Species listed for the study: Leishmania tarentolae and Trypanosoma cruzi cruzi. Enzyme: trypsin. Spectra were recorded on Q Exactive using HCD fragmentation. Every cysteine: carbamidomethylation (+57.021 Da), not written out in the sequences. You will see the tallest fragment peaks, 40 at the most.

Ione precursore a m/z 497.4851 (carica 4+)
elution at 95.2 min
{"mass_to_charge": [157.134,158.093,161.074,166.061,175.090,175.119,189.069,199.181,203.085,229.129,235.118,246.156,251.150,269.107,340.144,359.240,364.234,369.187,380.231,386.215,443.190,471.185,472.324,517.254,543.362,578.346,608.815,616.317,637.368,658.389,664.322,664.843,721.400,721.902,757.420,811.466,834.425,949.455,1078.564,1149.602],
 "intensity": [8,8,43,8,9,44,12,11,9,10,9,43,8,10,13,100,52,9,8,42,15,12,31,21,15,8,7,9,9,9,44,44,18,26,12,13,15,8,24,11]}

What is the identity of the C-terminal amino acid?
R (arginine).

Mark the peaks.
{"158.093": "y1-NH3+", "161.074": "a2+", "175.119": "y1+", "189.069": "b2+", "340.144": "internal AMH", "369.187": "y3-NH3+", "380.231": "internal PPGK", "386.215": "y3+", "471.185": "internal MAMH", "517.254": "y4+", "616.317": "y11++", "664.322": "y5+", "664.843": "y12++", "834.425": "y7+", "949.455": "y8+"}

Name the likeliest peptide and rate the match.
GMMAMHPPGKDGIFMPNR
Chance of being right: 99%

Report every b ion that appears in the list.
b2.

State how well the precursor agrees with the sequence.
The computed m/z is 497.4847; the error is therefore +0.8 ppm.

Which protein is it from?
Uncharacterized protein (LtaPh_3618400, A0A640KW77, Leishmania tarentolae), residues 312 to 329.

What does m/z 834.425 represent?
The signal at m/z 834.425 corresponds to y7+, namely the last 7 residues (GIFMPNR), charge 1+.